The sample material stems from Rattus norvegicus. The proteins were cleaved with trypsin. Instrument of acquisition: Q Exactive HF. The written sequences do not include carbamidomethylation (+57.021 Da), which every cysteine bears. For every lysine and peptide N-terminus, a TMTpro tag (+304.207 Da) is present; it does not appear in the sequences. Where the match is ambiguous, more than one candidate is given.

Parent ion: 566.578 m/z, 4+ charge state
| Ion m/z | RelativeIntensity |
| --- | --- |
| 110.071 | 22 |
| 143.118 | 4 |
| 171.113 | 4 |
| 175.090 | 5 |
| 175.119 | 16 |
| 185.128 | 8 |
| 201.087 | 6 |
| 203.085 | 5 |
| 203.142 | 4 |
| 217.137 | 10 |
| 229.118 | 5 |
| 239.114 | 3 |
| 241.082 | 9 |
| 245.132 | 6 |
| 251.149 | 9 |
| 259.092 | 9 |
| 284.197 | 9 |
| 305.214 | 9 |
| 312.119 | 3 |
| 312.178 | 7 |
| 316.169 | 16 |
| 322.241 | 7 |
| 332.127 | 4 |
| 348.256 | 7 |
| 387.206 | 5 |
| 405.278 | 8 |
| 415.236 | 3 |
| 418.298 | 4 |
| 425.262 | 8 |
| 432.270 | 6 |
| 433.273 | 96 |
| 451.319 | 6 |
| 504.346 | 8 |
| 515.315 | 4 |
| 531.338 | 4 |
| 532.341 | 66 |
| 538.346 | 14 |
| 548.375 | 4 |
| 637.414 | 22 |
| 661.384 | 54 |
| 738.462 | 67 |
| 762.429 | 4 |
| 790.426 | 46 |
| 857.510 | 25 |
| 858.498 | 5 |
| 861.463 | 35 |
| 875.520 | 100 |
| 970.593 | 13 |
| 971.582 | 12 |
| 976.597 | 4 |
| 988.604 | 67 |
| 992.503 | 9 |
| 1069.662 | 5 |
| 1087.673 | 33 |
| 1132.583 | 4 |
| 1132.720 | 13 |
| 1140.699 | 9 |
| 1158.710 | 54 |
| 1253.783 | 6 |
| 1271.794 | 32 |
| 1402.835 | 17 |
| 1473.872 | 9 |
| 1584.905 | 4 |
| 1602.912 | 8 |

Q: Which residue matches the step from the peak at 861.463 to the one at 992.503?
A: The difference is 131.040, which corresponds to methionine (M), residue mass 131.040.

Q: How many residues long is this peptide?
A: 17 residues long.

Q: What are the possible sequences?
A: QVEEAMLAVLHTVLLHR (firm, 99%)

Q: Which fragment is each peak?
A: 110.071 (H immonium) | 143.118 (internal AV-CO) | 171.113 (internal AV) | 175.090 (internal AM-CO) | 175.119 (y1) | 185.128 (internal LA) | 201.087 (internal EA) | 203.085 (internal AM) | 217.137 (internal ML-CO) | 229.118 (internal VE) | 239.114 (internal HT) | 241.082 (internal EE-H2O) | 245.132 (internal ML) | 251.149 (internal LH) | 259.092 (internal EE) | 284.197 (internal LAV) | 305.214 (tag ion) | 312.178 (y2) | 316.169 (internal AML) | 332.127 (internal EAM) | 387.206 (internal AMLA) | 405.278 (a1) | 415.236 (internal MLAV) | 425.262 (y3) | 433.273 (b1) | 504.346 (a2) | 515.315 (b2-NH3) | 532.341 (b2) | 538.346 (y4) | 637.414 (y5) | 661.384 (b3) | 738.462 (y6) | 762.429 (a4) | 790.426 (b4) | 857.510 (y7-H2O) | 858.498 (y7-NH3) | 861.463 (b5) | 875.520 (y7) | 970.593 (y8-H2O) | 971.582 (y8-NH3) | 988.604 (y8) | 992.503 (b6) | 1069.662 (y9-H2O) | 1087.673 (y9) | 1140.699 (y10-H2O) | 1158.710 (y10) | 1253.783 (y11-H2O) | 1271.794 (y11) | 1402.835 (y12) | 1473.872 (y13) | 1584.905 (y14-H2O) | 1602.912 (y14)

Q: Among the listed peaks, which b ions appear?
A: b1, b2, b3, b4, b5 and b6.